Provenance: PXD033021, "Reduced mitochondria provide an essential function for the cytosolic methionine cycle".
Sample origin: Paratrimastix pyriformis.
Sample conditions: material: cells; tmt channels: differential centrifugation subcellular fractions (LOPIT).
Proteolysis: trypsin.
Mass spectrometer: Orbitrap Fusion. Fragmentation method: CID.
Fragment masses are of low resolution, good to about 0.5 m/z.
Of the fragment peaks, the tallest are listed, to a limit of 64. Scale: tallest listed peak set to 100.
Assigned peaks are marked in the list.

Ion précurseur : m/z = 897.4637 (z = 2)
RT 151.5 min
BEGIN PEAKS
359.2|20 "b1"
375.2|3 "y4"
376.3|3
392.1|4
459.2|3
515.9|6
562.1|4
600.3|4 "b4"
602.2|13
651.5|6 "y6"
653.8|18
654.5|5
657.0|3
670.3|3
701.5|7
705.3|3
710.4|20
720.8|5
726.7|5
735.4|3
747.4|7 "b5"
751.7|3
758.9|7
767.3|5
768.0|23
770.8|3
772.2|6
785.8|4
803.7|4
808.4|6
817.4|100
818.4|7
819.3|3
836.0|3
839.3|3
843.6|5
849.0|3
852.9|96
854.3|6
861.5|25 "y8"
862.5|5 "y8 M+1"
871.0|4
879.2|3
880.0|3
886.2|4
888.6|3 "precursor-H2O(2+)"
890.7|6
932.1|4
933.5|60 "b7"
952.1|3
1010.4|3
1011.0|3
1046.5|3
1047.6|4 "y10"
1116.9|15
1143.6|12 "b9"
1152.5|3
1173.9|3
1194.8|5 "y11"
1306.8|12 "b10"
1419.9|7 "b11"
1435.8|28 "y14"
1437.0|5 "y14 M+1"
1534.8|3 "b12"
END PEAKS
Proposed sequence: (+229.16)-EPGSFGEPLYLDVAA
Chance of being right: 99%
Mods: a TMT 6/10/11-plex tag on the N-terminus; Chemical formula: C80[13C]4H125N16[15N]O26; Calculated mass: 1792.9086 Da; Error: +2.4 ppm; Backbone bonds with an ion: 8 of 14; Observed mass: 1792.913 Da; Stretches of unproven order: P2-S4, G6-E7, P8-L9, V13-A15